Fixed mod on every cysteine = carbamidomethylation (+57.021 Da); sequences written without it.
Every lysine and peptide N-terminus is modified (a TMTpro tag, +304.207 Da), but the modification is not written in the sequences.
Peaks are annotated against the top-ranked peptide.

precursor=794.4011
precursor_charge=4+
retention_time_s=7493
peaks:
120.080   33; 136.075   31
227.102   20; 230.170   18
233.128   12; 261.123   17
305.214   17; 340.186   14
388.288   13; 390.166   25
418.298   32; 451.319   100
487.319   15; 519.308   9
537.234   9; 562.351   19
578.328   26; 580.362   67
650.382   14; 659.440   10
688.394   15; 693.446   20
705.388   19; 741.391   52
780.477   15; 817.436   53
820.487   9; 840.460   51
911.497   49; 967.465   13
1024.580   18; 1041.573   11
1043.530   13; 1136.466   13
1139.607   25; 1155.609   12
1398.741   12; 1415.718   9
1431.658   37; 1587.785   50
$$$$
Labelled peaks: 451.32 y1 +K | 580.36 y2 +E | 693.45 y3 +L | 780.48 y4 +S | 1041.57 y7 +SSS | 418.30 b1 +L | 578.33 b2 +C | 741.39 b3 +Y | 840.46 b4 +V | 911.50 b5 +A | 1024.58 b6 +L | 1139.61 b7 +D | 1415.72 b9 +FE | 562.35 y2-H2O | 1587.79 prec++ | 120.08 immonium F | 136.08 immonium Y | 305.21 cleaved tag
Possible peptides:
1. LCYVALDFEQEM[Oxidation]ATAASSSSLEK (99%)
Formula: C125[13C]14H222N28[15N]4O47S2; Monoisotopic mass: 3173.5758 Da; Precursor error: -0.1 ppm; Share of listed intensity explained: 63%; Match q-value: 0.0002; Measured neutral mass: 3173.575 Da; Order taken from the database: F8-E9, Q10-A16

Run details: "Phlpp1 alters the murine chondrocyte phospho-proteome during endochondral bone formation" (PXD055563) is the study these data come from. The analysed material came from Mus musculus. Sample conditions: material: chondrocytes; extract: total protein (unenriched); fraction: 04. The peptides come from proteins digested with trypsin. Mass spectrometer used: Orbitrap Fusion Lumos.